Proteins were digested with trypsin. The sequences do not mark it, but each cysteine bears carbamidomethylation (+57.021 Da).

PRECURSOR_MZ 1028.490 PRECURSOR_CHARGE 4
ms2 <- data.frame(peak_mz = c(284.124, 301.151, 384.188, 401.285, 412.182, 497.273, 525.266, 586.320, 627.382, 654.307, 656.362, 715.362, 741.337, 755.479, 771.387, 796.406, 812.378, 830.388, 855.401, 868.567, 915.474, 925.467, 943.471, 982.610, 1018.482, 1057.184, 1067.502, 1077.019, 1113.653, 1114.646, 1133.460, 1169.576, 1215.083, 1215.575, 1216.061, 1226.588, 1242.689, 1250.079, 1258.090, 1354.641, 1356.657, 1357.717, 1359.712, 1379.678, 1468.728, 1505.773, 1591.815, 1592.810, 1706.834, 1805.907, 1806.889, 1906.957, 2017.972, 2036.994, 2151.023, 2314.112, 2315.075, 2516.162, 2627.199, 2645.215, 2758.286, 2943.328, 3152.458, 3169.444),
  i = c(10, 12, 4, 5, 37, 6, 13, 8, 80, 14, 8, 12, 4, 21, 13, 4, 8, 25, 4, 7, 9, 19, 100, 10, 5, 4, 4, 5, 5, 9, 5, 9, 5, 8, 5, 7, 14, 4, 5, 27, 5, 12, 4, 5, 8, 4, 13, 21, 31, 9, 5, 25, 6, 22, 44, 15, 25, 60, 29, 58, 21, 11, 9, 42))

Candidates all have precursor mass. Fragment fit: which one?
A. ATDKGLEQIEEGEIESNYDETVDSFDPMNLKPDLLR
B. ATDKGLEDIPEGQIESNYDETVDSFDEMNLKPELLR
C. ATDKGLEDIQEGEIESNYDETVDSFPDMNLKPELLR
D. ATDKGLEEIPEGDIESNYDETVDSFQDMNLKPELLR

Select B (ATDKGLEDIPEGQIESNYDETVDSFDEMNLKPELLR).

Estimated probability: 99%
Fragment matches:
m/z 284.124: internal-PEG
m/z 301.151: internal-DKG
m/z 401.285: y3
m/z 412.182: internal-PEGQ
m/z 525.266: internal-PEGQI
m/z 586.320: b6
m/z 627.382: y5
m/z 654.307: internal-PEGQIE
m/z 715.362: b7
m/z 755.479: y6
m/z 796.406: y13^2+
m/z 812.378: b8-18
m/z 830.388: b8
m/z 868.567: y7
m/z 915.474: a9
m/z 925.467: b9-18
m/z 943.471: b9
m/z 982.610: y8
m/z 1067.502: y18-17^2+
m/z 1113.653: y9
m/z 1169.576: b11
m/z 1226.588: b12
m/z 1242.689: y10
m/z 1258.090: y21^2+
m/z 1354.641: b13
m/z 1357.717: y11
m/z 1591.815: y13
m/z 1592.810: y13 M+1
m/z 1706.834: y14
m/z 1805.907: y15
m/z 1906.957: y16
m/z 2017.972: y17-18
m/z 2151.023: y18
m/z 2314.112: y19
m/z 2627.199: y22-17